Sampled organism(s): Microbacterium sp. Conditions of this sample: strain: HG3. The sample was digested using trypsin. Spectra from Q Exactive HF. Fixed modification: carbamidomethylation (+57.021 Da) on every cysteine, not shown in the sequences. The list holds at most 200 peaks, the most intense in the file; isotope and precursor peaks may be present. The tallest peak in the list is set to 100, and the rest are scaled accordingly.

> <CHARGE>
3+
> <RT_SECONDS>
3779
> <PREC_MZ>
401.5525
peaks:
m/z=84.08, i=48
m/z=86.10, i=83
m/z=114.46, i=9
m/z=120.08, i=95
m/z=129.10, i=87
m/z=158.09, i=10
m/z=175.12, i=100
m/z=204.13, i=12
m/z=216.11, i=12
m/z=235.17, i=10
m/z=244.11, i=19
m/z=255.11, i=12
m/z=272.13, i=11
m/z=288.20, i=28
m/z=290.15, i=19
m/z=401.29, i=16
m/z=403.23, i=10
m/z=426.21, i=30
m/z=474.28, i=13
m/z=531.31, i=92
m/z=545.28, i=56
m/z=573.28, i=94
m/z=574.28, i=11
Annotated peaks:
175.12	y1
120.08	imm F
573.28	b5
531.31	y4
86.10	imm L/I
545.28	a5
426.21	b4
288.20	y2
244.11	internal GW
474.28	y3
216.11	internal GW-CO
255.11	b2-NH3
574.28	b5 iso1
272.13	b2
158.09	y1-NH3
Peptide: DRPGFVGWLR
ID confidence: 99%
Runners-up: none close
Mods: none; Elemental formula: C56H83N17O13; Mass error: +0.0 ppm; Matched intensity: 76%; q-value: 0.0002; Observed mass: 1201.636 Da; Residues whose order the peaks leave open: D1-R2, P3-G4